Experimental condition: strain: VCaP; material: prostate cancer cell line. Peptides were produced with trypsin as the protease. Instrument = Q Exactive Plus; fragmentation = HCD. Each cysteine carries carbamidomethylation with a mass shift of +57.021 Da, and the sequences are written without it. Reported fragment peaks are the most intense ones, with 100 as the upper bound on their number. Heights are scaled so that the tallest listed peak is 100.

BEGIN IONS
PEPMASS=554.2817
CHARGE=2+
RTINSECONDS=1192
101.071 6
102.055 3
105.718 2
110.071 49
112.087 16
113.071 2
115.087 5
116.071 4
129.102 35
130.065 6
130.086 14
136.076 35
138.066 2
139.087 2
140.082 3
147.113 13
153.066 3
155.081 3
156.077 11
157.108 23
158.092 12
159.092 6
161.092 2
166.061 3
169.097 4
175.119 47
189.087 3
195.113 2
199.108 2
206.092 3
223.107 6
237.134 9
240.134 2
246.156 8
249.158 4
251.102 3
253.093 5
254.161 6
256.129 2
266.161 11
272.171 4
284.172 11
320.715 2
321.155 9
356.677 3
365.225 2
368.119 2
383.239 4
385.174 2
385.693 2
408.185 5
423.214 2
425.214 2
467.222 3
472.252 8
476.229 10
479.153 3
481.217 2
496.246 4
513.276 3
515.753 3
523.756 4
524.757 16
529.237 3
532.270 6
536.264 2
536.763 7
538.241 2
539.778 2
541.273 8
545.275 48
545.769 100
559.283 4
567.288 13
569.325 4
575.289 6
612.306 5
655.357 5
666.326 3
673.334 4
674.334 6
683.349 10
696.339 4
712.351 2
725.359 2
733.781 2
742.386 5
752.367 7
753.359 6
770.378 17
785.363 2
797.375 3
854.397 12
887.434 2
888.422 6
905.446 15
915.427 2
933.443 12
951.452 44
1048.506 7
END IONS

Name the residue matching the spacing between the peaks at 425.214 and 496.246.
The residue mass of alanine (A) is 71.037, which matches the gap of 71.032.

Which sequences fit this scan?
RPGTEAASYR
Confidence: near certain, 99%

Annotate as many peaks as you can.
mz,ion
545.769,p-NH3^2+
545.275,p-H2O^2+
175.119,y1
951.452,y9
136.076,Imm-Y
157.108,y1-H2O
770.378,b8
112.087,Imm-R-NH3
905.446,a9
567.288,y5
158.092,y1-NH3
854.397,y8
933.443,b9
683.349,b7
476.229,y9^2+
321.155,y2-NH3
237.134,b2-NH3
541.273,b5
752.367,b8-H2O
223.107,SY-CO internal
753.359,b8-NH3
254.161,b2
408.185,y3-NH3
612.306,b6
742.386,a8
496.246,y4
666.326,b7-NH3
155.081,PG internal
797.375,y7
102.055,Imm-E
467.222,b9^2+
251.102,SY internal
513.276,a5
425.214,y3
385.174,PGTE internal
915.427,b9-H2O
385.693,b8^2+
256.129,PGT internal

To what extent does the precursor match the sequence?
theoretical_mz=554.2807; error=+1.8 ppm.

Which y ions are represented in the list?
y1, y3, y4, y5, y7, y8 and y9.